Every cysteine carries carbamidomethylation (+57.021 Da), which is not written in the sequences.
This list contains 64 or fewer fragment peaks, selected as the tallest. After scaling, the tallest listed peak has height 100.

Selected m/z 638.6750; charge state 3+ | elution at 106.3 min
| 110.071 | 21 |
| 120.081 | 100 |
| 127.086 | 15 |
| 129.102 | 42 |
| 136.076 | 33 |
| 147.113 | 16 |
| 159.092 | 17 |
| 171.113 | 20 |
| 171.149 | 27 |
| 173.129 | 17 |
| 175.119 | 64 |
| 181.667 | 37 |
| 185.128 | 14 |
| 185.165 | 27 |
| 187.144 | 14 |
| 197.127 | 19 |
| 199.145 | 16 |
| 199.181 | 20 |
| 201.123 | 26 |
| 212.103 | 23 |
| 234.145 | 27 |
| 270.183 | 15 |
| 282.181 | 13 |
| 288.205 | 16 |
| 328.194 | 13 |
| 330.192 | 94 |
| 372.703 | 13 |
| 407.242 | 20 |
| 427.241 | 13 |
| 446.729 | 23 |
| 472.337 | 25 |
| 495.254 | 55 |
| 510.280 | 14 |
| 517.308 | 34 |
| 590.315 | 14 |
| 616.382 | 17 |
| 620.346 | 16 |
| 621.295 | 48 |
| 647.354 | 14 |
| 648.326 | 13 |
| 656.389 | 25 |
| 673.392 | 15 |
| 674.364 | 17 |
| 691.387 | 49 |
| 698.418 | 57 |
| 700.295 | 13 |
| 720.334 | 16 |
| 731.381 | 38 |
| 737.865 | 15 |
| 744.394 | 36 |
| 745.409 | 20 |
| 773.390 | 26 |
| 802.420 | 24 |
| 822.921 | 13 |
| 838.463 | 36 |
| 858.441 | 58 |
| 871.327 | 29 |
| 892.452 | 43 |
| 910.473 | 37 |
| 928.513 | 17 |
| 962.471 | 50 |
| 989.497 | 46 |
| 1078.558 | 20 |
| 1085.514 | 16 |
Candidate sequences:
#1 VVAVALGYDFLPGTTVNR plus a sodium ion in place of a proton (+21.982 Da), site not determined, fairly high
Taxon: Mycobacterium tuberculosis
Observed mass: 1913.003 Da
Identified fragments: 175.119 y(1), 590.315 y(5), 647.354 y(6), 744.394 y(7), 372.703 y(7)^2+, 737.865 y(13)^2+, 773.390 y(14)^2+, 822.921 y(15)^2+, 858.441 y(16)^2+, 199.145 b(2), 270.183 b(3), 910.473 b(9), 892.452 b(9)-18, 171.149 a(2), 120.081 F immonium, 136.076 Y immonium

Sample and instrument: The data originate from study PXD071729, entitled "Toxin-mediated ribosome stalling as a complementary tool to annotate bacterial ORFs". The sample was prepared from Mycobacterium tuberculosis H37Rv. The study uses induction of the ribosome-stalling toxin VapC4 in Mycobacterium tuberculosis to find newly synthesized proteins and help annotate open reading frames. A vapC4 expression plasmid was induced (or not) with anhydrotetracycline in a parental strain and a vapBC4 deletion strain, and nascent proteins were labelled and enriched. The enzyme used for digestion was trypsin. Analysis was carried out on Orbitrap Eclipse.